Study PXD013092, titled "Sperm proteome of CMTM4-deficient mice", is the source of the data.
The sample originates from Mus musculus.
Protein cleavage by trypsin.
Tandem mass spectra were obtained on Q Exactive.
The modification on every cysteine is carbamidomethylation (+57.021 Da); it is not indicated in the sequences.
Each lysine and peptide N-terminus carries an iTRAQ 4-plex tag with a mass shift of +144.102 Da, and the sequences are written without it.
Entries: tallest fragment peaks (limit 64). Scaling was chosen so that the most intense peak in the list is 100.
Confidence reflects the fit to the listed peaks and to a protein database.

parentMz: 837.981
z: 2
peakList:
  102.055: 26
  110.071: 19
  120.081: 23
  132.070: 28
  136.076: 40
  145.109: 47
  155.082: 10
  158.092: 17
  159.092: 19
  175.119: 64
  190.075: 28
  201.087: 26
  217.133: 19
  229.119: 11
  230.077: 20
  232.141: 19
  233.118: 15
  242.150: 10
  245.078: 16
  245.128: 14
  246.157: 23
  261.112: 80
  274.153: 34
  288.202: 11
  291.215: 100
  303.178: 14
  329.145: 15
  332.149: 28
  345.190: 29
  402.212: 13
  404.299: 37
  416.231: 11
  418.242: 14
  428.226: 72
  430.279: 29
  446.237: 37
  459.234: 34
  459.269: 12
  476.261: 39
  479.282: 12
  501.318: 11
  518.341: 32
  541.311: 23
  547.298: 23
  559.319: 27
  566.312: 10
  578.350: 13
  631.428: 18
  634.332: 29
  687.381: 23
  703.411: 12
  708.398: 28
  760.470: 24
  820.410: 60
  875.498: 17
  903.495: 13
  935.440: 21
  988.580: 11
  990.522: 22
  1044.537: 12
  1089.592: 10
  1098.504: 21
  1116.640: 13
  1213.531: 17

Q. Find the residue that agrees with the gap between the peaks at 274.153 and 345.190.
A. Here the gap is 71.037, a match for alanine (A) with its residue mass of 71.037.

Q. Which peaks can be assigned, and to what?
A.
  291.215 y1
  404.299 y2
  518.341 y3
  631.428 y4
  760.470 y5
  875.498 y6
  988.580 y7
  1116.640 y8
  274.153 b1
  345.190 b2
  446.237 b3
  559.319 b4
  687.381 b5
  1044.537 b8
  501.318 y3-NH3
  428.226 b3-H2O
  541.311 b4-H2O
  246.157 a1
  418.242 a3
  102.055 imm E
  145.109 tag ion

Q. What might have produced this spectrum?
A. EATIQLDELNLK (firm, 99%)

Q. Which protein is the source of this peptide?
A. Dynein, axonemal, heavy chain 10 (Dnah10, D3YYQ8), residues 3176 to 3187.

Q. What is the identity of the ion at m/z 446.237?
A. m/z 446.237, ion b3, the first 3 residues (EAT), charge 1+.

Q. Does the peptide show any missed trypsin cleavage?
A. It has none.